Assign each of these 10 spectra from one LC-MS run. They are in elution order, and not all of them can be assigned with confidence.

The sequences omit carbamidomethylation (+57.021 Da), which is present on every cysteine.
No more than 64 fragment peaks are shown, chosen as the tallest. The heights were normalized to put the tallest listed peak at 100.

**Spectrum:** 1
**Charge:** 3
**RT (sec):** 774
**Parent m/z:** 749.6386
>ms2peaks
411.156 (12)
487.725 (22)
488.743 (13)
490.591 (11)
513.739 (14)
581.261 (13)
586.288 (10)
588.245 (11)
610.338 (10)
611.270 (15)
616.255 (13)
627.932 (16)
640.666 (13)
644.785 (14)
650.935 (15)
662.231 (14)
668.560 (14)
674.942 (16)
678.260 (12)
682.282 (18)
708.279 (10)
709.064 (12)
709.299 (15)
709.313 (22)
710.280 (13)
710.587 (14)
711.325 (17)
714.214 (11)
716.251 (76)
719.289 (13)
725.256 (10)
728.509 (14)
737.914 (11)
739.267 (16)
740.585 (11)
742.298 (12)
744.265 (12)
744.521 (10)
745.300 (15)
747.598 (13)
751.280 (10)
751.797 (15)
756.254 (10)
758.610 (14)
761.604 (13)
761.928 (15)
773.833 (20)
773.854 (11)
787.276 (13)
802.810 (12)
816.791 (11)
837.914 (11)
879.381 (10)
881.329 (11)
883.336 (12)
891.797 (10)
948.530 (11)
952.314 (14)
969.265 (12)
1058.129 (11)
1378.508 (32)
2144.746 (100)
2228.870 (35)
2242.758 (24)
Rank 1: ETY[+79.9663]VEQEQGENANDRNDR - 0.35; else ET[+79.9663]YVEQEQGENANDRNDR - 0.20; else something unlisted - 0.45
Peak identities (first sequence): 487.725 is y8²⁺ | 644.785 is y11²⁺ | 709.313 is y12²⁺

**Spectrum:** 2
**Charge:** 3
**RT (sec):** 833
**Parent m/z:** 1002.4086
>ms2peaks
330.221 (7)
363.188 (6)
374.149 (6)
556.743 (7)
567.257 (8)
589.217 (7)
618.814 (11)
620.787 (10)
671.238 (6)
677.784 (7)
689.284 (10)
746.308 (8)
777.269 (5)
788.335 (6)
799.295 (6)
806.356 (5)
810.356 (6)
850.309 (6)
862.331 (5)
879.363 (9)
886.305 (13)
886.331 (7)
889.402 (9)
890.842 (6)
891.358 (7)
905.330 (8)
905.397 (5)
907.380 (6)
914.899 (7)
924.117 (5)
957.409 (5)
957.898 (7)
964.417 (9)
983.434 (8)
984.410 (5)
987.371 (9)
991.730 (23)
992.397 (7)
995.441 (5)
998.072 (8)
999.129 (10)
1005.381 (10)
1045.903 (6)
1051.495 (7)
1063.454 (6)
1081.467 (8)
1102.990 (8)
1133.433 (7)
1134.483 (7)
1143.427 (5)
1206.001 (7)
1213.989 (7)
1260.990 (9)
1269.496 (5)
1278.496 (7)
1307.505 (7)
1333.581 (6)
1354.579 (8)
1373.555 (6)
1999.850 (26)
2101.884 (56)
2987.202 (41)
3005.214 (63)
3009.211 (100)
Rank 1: SSSTS[+79.9663]SSTVTSSAGSEQQNQSSSGSESTDK - 0.15; else SSSTSS[+79.9663]STVTSSAGSEQQNQSSSGSESTDK - 0.15; else SSSTSSS[+79.9663]TVTSSAGSEQQNQSSSGSESTDK - 0.15; else S[+79.9663]SSTSSSTVTSSAGSEQQNQSSSGSESTDK - 0.15; else something unlisted - 0.40
Peak identities (first sequence): 363.188 is y3 | 556.743 is y11²⁺ | 677.784 is y13²⁺ | 806.356 is y15²⁺ | 810.356 is y8 | 879.363 is y9-H2O | 886.331 is b9-H2O | 957.409 is y19²⁺ | 984.410 is y10 | 987.371 is b10-H2O | 992.397 is y20-NH3²⁺ | 1005.381 is b10 | 1081.467 is b12-H3PO4 | 1307.505 is b14 | 1354.579 is y13 | 2101.884 is y21 | 3005.214 is precursor

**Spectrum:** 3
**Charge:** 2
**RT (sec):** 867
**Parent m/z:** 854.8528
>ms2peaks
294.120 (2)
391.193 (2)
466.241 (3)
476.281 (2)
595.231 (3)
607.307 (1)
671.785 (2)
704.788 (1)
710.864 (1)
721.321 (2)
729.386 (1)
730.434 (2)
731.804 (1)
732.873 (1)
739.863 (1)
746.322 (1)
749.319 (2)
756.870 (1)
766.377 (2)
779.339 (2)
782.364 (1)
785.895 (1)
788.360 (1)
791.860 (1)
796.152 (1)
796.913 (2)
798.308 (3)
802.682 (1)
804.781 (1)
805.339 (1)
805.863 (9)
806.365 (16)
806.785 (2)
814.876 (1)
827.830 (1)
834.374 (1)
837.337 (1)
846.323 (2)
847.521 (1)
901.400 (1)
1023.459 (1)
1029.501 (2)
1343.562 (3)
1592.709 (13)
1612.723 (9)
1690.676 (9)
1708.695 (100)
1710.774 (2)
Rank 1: unidentified

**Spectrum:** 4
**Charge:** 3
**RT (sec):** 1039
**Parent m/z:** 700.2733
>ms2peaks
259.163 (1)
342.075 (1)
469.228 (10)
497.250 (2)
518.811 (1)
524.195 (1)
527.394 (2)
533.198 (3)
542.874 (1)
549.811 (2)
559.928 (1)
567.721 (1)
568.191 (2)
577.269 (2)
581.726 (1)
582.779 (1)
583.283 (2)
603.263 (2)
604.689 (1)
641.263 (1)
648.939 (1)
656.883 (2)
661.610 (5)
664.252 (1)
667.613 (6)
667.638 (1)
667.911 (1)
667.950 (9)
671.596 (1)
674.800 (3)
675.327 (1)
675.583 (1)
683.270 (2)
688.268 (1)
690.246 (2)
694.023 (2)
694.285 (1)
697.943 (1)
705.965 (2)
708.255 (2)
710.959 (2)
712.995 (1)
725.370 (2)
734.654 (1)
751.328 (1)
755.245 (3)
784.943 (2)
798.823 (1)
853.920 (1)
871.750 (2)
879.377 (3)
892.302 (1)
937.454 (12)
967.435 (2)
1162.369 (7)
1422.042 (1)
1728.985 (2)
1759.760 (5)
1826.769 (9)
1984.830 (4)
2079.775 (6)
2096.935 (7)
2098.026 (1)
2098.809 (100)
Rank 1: SSS[+79.9663]PCRT[+79.9663]PEPDNDAHLR - 0.65; else S[+79.9663]SSPCRT[+79.9663]PEPDNDAHLR - 0.15; else SS[+79.9663]SPCRT[+79.9663]PEPDNDAHLR - 0.10
Source protein: Ubiquitin carboxyl-terminal hydrolase 20 (USP20, Q9Y2K6)
Peak identities (first sequence): 342.075 is b3 | 469.228 is y8²⁺ | 667.613 is precursor-H3PO4³⁺ | 667.950 is precursor-H3PO4³⁺ isotope | 725.370 is y6 | 755.245 is b6 | 879.377 is y14²⁺ | 937.454 is y8 | 1162.369 is b9 | 1826.769 is y15-H3PO4 | 2098.809 is precursor

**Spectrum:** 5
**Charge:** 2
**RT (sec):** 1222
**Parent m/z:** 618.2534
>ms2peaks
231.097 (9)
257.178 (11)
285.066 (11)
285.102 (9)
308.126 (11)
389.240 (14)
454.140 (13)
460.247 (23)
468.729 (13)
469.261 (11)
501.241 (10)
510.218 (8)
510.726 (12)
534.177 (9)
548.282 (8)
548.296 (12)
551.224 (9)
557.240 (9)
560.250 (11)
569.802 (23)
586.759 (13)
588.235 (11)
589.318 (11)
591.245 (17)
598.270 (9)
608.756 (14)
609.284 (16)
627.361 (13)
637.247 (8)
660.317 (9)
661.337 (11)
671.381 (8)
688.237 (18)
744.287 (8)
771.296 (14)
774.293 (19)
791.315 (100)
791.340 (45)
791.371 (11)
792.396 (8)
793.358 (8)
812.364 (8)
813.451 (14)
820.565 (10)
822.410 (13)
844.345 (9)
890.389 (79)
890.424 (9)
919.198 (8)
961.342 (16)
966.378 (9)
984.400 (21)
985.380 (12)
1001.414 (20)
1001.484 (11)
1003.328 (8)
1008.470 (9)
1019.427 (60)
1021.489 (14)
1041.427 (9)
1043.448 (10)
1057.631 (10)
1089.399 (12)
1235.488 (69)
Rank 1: SEEVY[+79.9663]CLQK - 0.99
Modified residues: phosphorylation on Y5
Source protein: Coiled-coil domain-containing protein 18 (CCDC18, Q5T9S5)
Order not shown by the fragments: S1-E2, C6-L7
Peak identities: 510.218 is y7²⁺ | 548.282 is y4 | 774.293 is y5-NH3 | 791.315 is y5 | 890.389 is y6 | 961.342 is b7 | 1001.414 is y7-H2O | 1019.427 is y7 | 1089.399 is b8

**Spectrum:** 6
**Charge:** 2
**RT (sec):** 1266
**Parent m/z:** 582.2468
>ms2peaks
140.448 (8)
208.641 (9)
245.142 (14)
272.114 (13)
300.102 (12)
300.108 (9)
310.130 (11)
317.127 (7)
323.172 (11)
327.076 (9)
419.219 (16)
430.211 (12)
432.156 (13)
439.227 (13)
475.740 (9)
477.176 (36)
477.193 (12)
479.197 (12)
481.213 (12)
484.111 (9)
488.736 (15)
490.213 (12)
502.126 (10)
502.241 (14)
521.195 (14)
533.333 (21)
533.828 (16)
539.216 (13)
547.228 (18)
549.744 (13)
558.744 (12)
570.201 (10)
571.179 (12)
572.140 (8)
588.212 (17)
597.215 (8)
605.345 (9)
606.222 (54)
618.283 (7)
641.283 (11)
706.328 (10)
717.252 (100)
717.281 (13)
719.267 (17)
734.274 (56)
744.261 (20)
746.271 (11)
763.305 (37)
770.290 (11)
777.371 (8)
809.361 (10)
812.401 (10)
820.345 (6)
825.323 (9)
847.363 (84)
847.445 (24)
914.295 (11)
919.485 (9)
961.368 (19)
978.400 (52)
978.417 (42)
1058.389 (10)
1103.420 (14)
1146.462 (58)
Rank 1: ANMLQEY[+79.9663]SK - 0.99
Modified residues: phosphorylation on Y7
Source protein: Zinc finger protein 148 (ZNF148, Q9UQR1)
Order not shown by the fragments: A1-N2, Y7-K9
Peak identities: 300.102 is b3-NH3 | 317.127 is b3 | 430.211 is b4 | 477.176 is y3 | 588.212 is y4-H2O | 606.222 is y4 | 717.252 is y5-NH3 | 734.274 is y5 | 847.363 is y6 | 961.368 is y7-NH3 | 978.400 is y7

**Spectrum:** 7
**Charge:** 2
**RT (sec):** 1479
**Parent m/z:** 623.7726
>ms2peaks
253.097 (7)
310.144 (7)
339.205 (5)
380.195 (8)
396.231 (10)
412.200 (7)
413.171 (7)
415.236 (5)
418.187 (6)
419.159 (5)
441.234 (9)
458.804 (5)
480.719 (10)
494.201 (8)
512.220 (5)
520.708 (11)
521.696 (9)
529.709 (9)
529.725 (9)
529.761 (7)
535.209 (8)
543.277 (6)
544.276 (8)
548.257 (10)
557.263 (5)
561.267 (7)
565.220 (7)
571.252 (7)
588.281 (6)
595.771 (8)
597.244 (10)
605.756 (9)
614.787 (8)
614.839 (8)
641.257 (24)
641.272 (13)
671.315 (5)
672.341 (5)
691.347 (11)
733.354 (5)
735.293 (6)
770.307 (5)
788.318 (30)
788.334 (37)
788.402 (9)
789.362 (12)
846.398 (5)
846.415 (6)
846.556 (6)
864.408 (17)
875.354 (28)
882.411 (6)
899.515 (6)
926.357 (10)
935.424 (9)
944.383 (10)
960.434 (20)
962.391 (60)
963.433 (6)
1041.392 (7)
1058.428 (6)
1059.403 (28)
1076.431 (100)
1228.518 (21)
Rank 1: GLNSSFETS[+79.9663]PK - 0.85; else GLNSSFET[+79.9663]SPK - 0.10
Modified residues: phosphorylation on S9
Source protein: Serine/threonine-protein kinase VRK3 (VRK3, Q8IV63)
Order not shown by the fragments: G1-L2, T8-K11
Peak identities (first sequence): 494.201 is y4-H2O | 512.220 is y4 | 529.709 is y9-H2O²⁺ | 543.277 is y5-H3PO4 | 588.281 is b6-H2O | 641.257 is y5 | 770.307 is y6-H2O | 788.318 is y6 | 864.408 is y8-H3PO4 | 875.354 is y7 | 944.383 is y8-H2O | 962.391 is y8 | 1058.428 is y9-H2O | 1059.403 is y9-NH3 | 1076.431 is y9

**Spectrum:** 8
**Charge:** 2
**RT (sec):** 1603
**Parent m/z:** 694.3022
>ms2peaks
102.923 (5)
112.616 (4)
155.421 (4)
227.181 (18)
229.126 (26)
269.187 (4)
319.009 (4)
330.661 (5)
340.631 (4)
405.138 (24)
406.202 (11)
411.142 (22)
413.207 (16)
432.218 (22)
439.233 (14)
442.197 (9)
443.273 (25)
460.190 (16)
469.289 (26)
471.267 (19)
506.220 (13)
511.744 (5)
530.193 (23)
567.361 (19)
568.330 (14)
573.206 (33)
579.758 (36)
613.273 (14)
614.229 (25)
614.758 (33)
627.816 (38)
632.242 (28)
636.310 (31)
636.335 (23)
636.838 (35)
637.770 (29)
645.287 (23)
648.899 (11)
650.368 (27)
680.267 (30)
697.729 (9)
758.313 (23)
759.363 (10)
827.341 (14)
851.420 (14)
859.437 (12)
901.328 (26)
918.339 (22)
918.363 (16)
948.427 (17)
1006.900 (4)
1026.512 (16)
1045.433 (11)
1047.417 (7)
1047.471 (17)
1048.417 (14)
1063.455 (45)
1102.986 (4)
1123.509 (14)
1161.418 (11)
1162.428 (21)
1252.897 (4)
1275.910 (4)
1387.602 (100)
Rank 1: LLDQCDLSTS[+79.9663]R - 0.55; else LLDQCDLS[+79.9663]TSR - 0.30; else LLDQCDLST[+79.9663]SR - 0.15
Source protein: BTB/POZ domain-containing protein KCTD3 (KCTD3, Q9Y597)
Peak identities (first sequence): 432.218 is y4-H3PO4 | 530.193 is y4 | 613.273 is b5-NH3 | 637.770 is y10²⁺ | 758.313 is y6 | 901.328 is y7-NH3 | 918.339 is y7 | 948.427 is y8-H3PO4 | 1063.455 is y9-H3PO4 | 1161.418 is y9 | 1387.602 is precursor

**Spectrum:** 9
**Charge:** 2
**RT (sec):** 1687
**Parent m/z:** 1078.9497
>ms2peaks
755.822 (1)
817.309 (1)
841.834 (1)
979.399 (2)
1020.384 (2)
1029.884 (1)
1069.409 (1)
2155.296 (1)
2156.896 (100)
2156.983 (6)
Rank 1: unknown

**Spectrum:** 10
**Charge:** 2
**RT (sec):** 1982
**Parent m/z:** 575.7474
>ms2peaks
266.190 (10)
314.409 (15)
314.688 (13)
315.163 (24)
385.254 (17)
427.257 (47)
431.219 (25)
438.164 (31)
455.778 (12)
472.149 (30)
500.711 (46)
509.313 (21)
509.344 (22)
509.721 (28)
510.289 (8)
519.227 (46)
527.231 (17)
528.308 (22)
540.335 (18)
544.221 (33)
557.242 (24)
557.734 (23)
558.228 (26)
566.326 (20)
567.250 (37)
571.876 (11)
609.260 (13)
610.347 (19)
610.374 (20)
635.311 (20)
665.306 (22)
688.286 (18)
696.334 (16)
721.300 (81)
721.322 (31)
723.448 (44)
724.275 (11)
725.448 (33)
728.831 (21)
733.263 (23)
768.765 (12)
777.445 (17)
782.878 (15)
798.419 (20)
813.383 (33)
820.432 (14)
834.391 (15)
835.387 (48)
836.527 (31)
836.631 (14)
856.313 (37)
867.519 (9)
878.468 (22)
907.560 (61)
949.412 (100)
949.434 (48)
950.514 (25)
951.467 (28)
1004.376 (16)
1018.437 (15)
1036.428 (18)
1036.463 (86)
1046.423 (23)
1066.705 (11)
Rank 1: NSDLY[+79.9663]SIMK - 0.85; else NSDLYS[+79.9663]IMK - 0.15
Modified residues: phosphorylation on Y5
Source protein: Aryl hydrocarbon receptor (AHR, P35869)
Order not shown by the fragments: Y5-M8
Peak identities (first sequence): 509.721 is y8-H2O²⁺ | 721.300 is y5 | 834.391 is y6 | 856.313 is b7-NH3 | 949.412 is y7 | 1004.376 is b8 | 1018.437 is y8-H2O | 1036.428 is y8

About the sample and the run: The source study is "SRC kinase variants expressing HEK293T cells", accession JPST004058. The sample comes from Homo sapiens. Experimental condition: strain: HEK293T; material: cell lysate; extract: TiO2 phosphopeptide enrichment. Proteolysis: trypsin.